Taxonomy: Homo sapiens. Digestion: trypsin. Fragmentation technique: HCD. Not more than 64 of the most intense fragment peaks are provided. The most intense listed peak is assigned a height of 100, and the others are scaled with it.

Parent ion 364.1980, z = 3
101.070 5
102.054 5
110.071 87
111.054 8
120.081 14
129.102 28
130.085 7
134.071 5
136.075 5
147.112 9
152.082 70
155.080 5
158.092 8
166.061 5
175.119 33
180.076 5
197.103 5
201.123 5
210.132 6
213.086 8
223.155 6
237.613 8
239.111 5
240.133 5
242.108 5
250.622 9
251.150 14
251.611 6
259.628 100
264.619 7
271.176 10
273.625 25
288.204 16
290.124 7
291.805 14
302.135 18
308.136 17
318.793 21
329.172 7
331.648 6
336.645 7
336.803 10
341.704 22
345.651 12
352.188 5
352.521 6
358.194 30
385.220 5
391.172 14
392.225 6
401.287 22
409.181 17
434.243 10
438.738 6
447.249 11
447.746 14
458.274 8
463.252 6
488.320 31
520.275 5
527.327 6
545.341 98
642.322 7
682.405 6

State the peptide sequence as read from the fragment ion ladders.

Precursor m/z 364.1980, charge 3+, neutral mass 1089.572 Da.

y ladder as read from the C-terminus, with water plus a proton (19.018) as the base:
y1 175.119: +156.101 = R
y2 288.204: +113.085 = L/I
y3 401.287: +113.083 = L/I
y4 488.320: +87.033 = S
y5 545.341: +57.021 = G
y6 682.405: +137.064 = H
MH+ minus the last y ion: 408.17 = a gap (residues unknown)

Take a proton (1.007) as the start and read the b series from the N-terminus:
b1 180.076: +179.069 = H with the terminal +42.01
b2 308.136: +128.060 = Q
b3 409.181: +101.045 = T

The sequence assigned to this spectrum is (+42.01)-HQTHGSLLR, and its computed mass is 1089.568 Da. Caveat: nothing in these steps tells L from I.

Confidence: confident
Matched peaks: 545.341 = y_5 | 110.071 = immonium H | 152.082 = a_1 | 175.119 = y_1 | 488.320 = y_4 | 358.194 = parent-H2O 3+ | 273.625 = b_4 2+ | 401.287 = y_3 | 341.704 = y_6 2+ | 302.135 = b_5 2+ | 409.181 = b_3 | 308.136 = b_2 | 288.204 = y_2 | 391.172 = b_3-H2O | 447.746 = y_8-NH3 2+ | 345.651 = b_6 2+ | 447.249 = y_8-H2O 2+ | 271.176 = y_2-NH3 | 158.092 = y_1-NH3 | 290.124 = b_2-H2O | 264.619 = b_4-H2O 2+ | 336.645 = b_6-H2O 2+ | 682.405 = y_6 | 392.225 = y_7 2+ | 527.327 = y_5-H2O | 201.123 = internal-SL | 180.076 = b_1 | 101.070 = immonium Q